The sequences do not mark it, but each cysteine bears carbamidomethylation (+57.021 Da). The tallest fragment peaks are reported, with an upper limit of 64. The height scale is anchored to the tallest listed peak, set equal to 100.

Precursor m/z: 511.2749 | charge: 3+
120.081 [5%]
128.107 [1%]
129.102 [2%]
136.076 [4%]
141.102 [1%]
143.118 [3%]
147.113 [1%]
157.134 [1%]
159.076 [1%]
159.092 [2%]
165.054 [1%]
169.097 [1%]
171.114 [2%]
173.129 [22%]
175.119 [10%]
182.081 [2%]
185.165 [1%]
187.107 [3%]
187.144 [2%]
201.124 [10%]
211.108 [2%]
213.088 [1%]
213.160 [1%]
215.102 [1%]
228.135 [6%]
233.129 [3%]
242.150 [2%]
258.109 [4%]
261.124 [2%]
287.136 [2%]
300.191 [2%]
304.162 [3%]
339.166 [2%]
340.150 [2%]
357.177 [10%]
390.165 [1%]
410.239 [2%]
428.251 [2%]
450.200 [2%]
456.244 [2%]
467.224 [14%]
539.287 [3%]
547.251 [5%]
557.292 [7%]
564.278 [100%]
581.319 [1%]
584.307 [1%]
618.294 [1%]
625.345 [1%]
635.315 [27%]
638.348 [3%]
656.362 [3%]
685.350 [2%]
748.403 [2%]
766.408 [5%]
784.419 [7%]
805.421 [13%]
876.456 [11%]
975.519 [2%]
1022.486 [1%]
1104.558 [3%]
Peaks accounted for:
  175.119 y1 +R
  304.162 y2 +E
  467.224 y3 +Y
  564.278 y4 +P
  635.315 y5 +A
  748.403 y6 +L
  805.421 y7 +G
  876.456 y8 +A
  975.519 y9 +V
  1104.558 y10 +E
  201.124 b2 +SI
  300.191 b3 +V
  428.251 b4 +Q
  557.292 b5 +E
  656.362 b6 +V
  784.419 b8 +AG
  287.136 y2-NH3
  450.200 y3-NH3
  547.251 y4-NH3
  618.294 y5-NH3
  410.239 b4-H2O
  539.287 b5-H2O
  638.348 b6-H2O
  766.408 b8-H2O
  173.129 a2
  141.102 int AP-CO
  143.118 int VA-CO
  169.097 int AP
  171.114 int VA
  185.165 int IV-CO
  213.160 int IV
  228.135 int VQ
  233.129 int PY-CO
  242.150 int AGL
  258.109 int QE
  261.124 int PY
  339.166 int VQE-H2O
  357.177 int VQE
  390.165 int PYE
  456.244 int VQEV
  136.076 imm Y
Matches:
  SIVQEVAGLAPYER	very strong
Modifications: none; Chemical formula: C68H110N18O22; Precursor error: -0.9 ppm; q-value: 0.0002; Stretches of unproven order: S1-I2

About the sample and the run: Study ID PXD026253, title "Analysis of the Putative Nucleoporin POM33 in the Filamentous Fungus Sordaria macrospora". The sample originates from Sordaria macrospora. Experimental condition: material: mycelium; medium: biomalt maize medium (BMM), liquid; time: 3 days growth; extract: anti-TagRFP-T pulldown, in-gel tryptic digest. Digestion: trypsin. Spectra from Q Exactive HF. Fragments with a clear isotope pattern were recalculated as singly charged ions.